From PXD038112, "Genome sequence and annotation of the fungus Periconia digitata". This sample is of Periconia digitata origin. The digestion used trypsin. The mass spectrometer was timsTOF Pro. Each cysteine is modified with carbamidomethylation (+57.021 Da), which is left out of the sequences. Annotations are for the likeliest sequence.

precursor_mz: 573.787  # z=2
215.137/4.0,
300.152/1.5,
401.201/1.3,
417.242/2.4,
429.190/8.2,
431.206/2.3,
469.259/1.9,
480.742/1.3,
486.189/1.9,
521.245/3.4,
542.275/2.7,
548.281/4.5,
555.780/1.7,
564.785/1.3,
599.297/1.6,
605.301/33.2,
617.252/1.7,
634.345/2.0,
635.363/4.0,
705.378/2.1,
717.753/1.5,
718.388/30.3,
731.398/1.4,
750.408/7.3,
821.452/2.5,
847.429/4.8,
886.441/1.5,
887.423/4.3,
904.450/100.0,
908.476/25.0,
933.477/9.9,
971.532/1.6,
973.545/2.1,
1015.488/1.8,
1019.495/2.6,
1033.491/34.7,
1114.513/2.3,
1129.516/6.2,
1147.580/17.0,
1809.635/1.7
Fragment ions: 417.242 = y(3) +EIR; 548.281 = y(4) +M; 605.301 = y(5) +G; 718.388 = y(6) +L; 847.429 = y(7) +E; 904.450 = y(8) +G; 1033.491 = y(9) +E; 300.152 = b(3) +IEG; 429.190 = b(4) +E; 542.275 = b(5) +L; 599.297 = b(6) +G; 886.441 = y(8)-H2O; 887.423 = y(8)-NH3; 1015.488 = y(9)-H2O; 215.137 = a(2); 401.201 = a(4); 564.785 = prec-H2O^2+
Candidate sequences:
  IEGELGMEIR [0.99]
Mods: none
Matched intensity: 70%
Bonds covered: 7 of 9
From protein: Very long-chain fatty acid transport protein (PDIGIT_LOCUS12688, A0A9W4XQ36)
Location: 175-184
Protein's organism: Periconia digitata
Observed mass: 1145.559 Da